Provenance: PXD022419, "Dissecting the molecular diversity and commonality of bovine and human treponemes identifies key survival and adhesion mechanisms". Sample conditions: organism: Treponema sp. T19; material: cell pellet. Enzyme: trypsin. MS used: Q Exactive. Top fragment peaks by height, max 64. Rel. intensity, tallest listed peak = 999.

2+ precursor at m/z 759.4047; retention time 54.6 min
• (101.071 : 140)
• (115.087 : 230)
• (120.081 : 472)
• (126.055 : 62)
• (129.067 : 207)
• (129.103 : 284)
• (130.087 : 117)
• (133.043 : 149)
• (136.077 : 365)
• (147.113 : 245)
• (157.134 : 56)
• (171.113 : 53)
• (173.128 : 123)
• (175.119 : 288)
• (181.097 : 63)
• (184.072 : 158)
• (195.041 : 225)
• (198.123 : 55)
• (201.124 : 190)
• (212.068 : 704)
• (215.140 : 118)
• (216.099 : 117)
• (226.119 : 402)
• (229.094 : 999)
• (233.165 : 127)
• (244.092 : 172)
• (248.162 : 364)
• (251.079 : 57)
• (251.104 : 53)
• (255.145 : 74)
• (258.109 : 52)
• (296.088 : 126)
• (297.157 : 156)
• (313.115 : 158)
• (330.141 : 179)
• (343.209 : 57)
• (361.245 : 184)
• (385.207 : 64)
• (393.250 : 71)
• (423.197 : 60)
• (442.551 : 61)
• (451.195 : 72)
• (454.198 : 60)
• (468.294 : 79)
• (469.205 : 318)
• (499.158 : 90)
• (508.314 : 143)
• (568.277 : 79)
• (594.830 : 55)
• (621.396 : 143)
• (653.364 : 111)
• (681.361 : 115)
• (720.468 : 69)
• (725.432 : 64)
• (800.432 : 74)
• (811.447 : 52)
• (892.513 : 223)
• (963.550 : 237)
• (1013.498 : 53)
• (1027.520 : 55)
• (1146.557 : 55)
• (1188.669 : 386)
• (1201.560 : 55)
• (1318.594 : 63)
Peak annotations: Q immonium 101.071, F immonium 120.081, int AG 129.067, y1-H2O 129.103, y1-NH3 130.087, y1 147.113, int PQ-CO 198.123, b2-NH3 212.068, int LT 215.140, int NT 216.099, int PQ 226.119, b2 229.094, int AGD 244.092, y2 248.162, int PQA 297.157, b3-NH3 313.115, b3 330.141, y3 361.245, int GDVL 385.207, int PQAGD 469.205, y4 508.314, int PQAGDV 568.277, y11++ 594.830, y5 621.396, y6 720.468, y8 892.513, y9 963.550, y11 1188.669
Proposed peptide: NNTPQAGDVLFLTK, 99%
PTMs: none | Monoisotopic mass: 1516.7886 Da | Error: +4.1 ppm | Explained intensity: 65% | Bond coverage: 10 of 13 | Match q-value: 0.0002 | Measured neutral mass: 1516.795 Da | Order not fixed by the main ion series: P4-Q5, G7-D8